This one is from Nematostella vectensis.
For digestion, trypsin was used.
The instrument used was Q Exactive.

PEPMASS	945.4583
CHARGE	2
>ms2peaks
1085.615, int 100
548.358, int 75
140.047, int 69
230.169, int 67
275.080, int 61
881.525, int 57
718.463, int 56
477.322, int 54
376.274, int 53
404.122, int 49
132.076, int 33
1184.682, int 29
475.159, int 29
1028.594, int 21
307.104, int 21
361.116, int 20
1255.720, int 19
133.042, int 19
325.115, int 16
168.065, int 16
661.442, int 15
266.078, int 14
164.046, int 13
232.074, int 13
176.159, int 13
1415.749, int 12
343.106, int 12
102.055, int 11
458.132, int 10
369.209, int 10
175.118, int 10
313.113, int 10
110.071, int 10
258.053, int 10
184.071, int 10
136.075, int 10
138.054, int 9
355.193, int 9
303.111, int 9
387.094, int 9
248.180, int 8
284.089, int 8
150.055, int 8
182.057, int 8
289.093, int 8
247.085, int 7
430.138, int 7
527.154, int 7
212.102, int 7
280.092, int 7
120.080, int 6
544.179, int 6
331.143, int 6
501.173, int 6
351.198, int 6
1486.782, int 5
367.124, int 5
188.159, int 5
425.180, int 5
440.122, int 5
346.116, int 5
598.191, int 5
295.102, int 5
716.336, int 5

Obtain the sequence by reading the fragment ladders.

For the precursor at m/z 945.4583 in charge state 2+, the neutral mass is 1888.902 Da.

The y series is read from the C-terminus and starts from water plus a proton (19.018):
y1 376.274: +357.256 = K(+229.16)
y2 477.322: +101.048 = T
y3 548.358: +71.036 = A
y4 661.442: +113.084 = L/I
y5 718.463: +57.021 = G
y6 881.525: +163.062 = Y
y7 1028.594: +147.069 = F
y8 1085.615: +57.021 = G
y9 1184.682: +99.067 = V
y10 1255.720: +71.038 = A
y11 1415.749: +160.029 = C(+57.02)
y12 1486.782: +71.033 = A
Step from the last y ion to MH+: 403.13 = an unresolved gap

b ladder (N-terminus first), start = proton (1.007):
b2 275.080: +274.073 = a mass that would fit C(+57.02) + N
b3 404.122: +129.042 = E
b4 475.159: +71.037 = A

These steps get as far as [274.073]EAC(cam)AVGFYGLATK(tmt), leaving the gaps open. Each L may be isoleucine.

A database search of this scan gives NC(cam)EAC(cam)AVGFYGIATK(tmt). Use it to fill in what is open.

274.073: NC(cam), 274.074 by calculation
Whole peptide: calculated 1888.901 Da, measured 1888.902.

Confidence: firm
Assigned peaks: y1 376.274, y2 477.322, y3 548.358, y4 661.442, y5 718.463, y6 881.525, y7 1028.594, y8 1085.615, y9 1184.682, y10 1255.720, y11 1415.749, y12 1486.782, b2 275.080, b3 404.122, b4 475.159, b2-NH3 258.053, b3-NH3 387.094, b4-NH3 458.132, a2 247.085, int(AC(cam)) 232.074, int(AC(cam)A) 303.111, int(C(cam)AV) 331.143, int(C(cam)EA-H2O) 343.106, int(C(cam)EA) 361.116, int(GFYG) 425.180, imm(E) 102.055, imm(F) 120.080, imm(C(cam)) 133.042, imm(Y) 136.075, whole tag 230.169